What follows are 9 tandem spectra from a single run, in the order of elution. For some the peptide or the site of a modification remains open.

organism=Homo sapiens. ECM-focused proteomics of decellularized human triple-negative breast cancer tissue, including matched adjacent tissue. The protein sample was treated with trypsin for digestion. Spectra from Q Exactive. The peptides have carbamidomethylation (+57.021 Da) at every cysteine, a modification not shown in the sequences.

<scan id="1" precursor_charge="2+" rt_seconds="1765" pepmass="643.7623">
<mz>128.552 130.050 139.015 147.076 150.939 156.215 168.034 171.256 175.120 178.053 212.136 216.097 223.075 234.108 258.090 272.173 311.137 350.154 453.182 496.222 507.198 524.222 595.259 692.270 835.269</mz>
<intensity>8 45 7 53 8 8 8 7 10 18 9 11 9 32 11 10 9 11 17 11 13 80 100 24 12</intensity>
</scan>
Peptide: (carb)-QSHGAAPCSGGSQ (0.40)
Marked peaks:
- 130.050: y1-17
- 147.076: y1
- 216.097: y2-18
- 234.108: y2
- 258.090: int(PC)
- 453.182: b4
- 507.198: b5-17
- 524.222: b5
- 595.259: b6
- 692.270: y7

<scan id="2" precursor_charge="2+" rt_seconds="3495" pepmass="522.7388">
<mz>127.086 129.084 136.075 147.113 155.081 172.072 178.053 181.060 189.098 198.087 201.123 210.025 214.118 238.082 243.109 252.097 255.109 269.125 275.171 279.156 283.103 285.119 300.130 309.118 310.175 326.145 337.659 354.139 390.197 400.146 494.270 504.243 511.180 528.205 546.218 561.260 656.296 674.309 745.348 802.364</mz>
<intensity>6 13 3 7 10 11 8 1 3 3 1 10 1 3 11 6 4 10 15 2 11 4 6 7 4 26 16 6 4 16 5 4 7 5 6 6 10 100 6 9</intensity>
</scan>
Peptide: GANGAP(ox)GNDGAK (0.90)
Explained intensity: 65%
Marked peaks:
- 147.113: y1
- 172.072: int(NG)
- 201.123: y2-17
- 243.109: b3
- 275.171: y3
- 283.103: b4-17
- 285.119: int(P(ox)GN)
- 300.130: b4
- 337.659: y7^2+
- 354.139: b5-17
- 390.197: y4
- 400.146: int(P(ox)GND)
- 504.243: y5
- 528.205: int(P(ox)GNDGA)
- 561.260: y6
- 656.296: y7-18
- 674.309: y7
- 745.348: y8
- 802.364: y9

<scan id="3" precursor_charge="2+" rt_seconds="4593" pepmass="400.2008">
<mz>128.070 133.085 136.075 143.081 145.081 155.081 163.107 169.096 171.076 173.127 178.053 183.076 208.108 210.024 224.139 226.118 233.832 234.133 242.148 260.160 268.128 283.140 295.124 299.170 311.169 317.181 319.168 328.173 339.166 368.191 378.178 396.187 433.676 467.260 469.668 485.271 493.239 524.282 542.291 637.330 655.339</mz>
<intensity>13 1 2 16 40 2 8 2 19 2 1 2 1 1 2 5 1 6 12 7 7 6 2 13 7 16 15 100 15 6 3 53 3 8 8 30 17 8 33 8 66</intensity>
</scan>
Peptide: GSP(ox)GPAGP(ox)K (0.75)
Marked peaks:
- 143.081: int(P(ox)G-28)
- 155.081: int(GP)
- 169.096: int(PA)
- 171.076: int(P(ox)G)
- 226.118: int(GPA)
- 242.148: y2-18
- 260.160: y2
- 268.128: int(P(ox)GP)
- 283.140: int(GPAG)
- 299.170: y3-18
- 317.181: y3
- 328.173: y7^2+
- 339.166: int(P(ox)GPA)
- 396.187: int(P(ox)GPAG)
- 485.271: y5
- 542.291: y6
- 655.339: y7

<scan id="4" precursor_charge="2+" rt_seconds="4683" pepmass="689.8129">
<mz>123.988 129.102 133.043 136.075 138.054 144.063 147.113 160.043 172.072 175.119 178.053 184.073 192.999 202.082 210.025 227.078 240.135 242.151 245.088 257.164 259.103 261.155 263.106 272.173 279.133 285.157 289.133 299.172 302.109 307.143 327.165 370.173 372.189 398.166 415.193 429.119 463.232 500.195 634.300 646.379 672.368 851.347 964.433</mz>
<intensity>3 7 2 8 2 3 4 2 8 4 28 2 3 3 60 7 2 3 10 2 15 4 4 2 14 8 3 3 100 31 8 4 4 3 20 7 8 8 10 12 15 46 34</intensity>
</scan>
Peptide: (carb)-SNGLICGGNGVCK (0.90)
Explained intensity: 57%
Marked peaks:
- 129.102: y1-18
- 133.043: imm. C(cam)
- 147.113: y1
- 172.072: int(NG)
- 227.078: b2-18
- 245.088: b2
- 285.157: int(NGL)
- 289.133: y2-18
- 302.109: b3
- 307.143: y2
- 398.166: b4-17
- 415.193: b4
- 463.232: y4
- 634.300: y6
- 851.347: y8
- 964.433: y9

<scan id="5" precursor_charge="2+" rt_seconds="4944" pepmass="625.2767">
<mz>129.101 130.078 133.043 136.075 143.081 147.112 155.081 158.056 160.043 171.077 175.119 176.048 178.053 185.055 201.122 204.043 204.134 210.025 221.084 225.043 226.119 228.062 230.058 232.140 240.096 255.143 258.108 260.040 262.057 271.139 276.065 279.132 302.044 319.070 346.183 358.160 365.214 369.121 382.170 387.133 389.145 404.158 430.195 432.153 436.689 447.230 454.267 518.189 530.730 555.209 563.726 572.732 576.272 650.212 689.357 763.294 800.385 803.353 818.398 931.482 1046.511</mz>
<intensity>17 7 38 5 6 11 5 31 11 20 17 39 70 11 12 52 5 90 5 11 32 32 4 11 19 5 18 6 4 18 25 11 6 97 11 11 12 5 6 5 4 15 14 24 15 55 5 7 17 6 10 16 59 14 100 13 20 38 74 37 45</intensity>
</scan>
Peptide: (carb)-CDLELETNGR (0.90)
Explained intensity: 51%
Marked peaks:
- 133.043: imm. C(cam)
- 175.119: y1
- 176.048: a1
- 204.043: b1
- 232.140: y2
- 319.070: b2
- 346.183: y3
- 358.160: int(DLE)
- 404.158: a3
- 432.153: b3
- 447.230: y4
- 576.272: y5
- 689.357: y6
- 800.385: y7-18
- 818.398: y7
- 931.482: y8
- 1046.511: y9

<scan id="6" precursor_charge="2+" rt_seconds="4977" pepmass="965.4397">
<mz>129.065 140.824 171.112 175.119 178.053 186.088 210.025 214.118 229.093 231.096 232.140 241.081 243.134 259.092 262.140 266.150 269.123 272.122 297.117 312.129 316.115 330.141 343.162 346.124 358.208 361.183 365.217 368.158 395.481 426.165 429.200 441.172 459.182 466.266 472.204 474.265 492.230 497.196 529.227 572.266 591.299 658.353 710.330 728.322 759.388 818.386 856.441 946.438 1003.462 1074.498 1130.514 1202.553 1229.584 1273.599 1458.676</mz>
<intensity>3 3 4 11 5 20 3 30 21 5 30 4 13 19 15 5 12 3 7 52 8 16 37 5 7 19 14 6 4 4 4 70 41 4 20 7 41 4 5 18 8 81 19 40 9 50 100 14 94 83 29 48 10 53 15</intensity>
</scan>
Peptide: (carb)-GLEEGQAQAGQCPSLEGR (0.85)
Explained intensity: 57%
Marked peaks:
- 129.065: int(AG)
- 175.119: y1
- 186.088: int(GQ)
- 214.118: b2
- 231.096: int(EE-28)
- 232.140: y2
- 241.081: int(EE-18)
- 243.134: int(LE)
- 259.092: int(EE)
- 316.115: int(EEG)
- 343.162: b3
- 361.183: y3
- 429.200: int(LEEG)
- 472.204: b4
- 474.265: y4
- 529.227: b5
- 658.353: y6
- 728.322: b7
- 818.386: y7
- 946.438: y8
- 1003.462: y9
- 1074.498: y10
- 1202.553: y11
- 1273.599: y12
- 1458.676: y14

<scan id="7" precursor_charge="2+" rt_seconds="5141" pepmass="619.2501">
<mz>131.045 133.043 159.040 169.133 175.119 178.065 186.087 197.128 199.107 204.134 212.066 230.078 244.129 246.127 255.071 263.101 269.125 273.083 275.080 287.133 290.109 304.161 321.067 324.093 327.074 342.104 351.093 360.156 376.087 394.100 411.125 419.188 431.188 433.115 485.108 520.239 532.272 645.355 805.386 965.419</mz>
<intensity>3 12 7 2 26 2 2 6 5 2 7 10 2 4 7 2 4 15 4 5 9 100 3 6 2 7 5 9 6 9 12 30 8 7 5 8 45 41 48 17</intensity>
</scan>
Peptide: (carb)-DNCCILDER (0.90)
Explained intensity: 73%
Marked peaks:
- 131.045: a1
- 133.043: imm. C(cam)
- 159.040: b1
- 175.119: y1
- 255.071: b2-18
- 273.083: b2
- 275.080: int(NC)
- 287.133: y2-17
- 304.161: y2
- 321.067: int(CC)
- 419.188: y3
- 433.115: b3
- 532.272: y4
- 645.355: y5
- 805.386: y6
- 965.419: y7

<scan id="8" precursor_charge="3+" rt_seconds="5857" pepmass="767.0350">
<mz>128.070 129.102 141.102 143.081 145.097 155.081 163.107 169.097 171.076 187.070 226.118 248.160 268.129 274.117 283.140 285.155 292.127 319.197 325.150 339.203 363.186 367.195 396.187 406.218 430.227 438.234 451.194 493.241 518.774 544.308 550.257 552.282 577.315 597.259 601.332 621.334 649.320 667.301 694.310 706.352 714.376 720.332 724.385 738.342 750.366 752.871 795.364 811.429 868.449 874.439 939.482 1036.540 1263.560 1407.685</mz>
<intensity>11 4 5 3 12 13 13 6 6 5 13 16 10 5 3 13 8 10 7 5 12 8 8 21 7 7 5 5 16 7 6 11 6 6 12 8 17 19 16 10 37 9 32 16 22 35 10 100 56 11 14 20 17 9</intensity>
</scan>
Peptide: not identified

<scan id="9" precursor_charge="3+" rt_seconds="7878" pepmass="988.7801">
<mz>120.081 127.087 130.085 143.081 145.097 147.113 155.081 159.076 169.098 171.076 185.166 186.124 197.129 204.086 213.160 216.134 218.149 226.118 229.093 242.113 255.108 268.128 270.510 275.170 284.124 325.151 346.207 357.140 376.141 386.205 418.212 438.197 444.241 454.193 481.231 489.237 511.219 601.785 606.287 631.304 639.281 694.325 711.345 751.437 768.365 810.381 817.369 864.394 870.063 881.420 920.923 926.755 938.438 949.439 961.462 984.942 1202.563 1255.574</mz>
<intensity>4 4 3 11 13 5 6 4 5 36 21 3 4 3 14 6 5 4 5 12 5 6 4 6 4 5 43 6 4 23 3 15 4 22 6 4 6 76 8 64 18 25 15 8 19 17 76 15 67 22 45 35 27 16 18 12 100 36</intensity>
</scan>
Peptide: GEP(ox)GPP(ox)GPAGFAGP(ox)P(ox)GADGQP(ox)GAKGEP(ox)GDAGAK (0.35)
Marked peaks:
- 120.081: imm. F
- 130.085: y1-17
- 147.113: y1
- 159.076: a2
- 218.149: y2
- 226.118: int(GPA)
- 242.113: int(AGP(ox))
- 268.128: int(P(ox)GP)
- 275.170: y3
- 284.124: int(GP(ox)P(ox))
- 325.151: int(GPP(ox)G)
- 346.207: y4
- 357.140: b4
- 386.205: int(AKGE)
- 438.197: int(P(ox)GPP(ox)G)
- 454.193: b5
- 631.304: y7
- 817.369: y9
- 864.394: y19^2+
- 920.923: y20^2+
- 926.755: y31^3+
- 949.439: y21^2+
- 984.942: y22^2+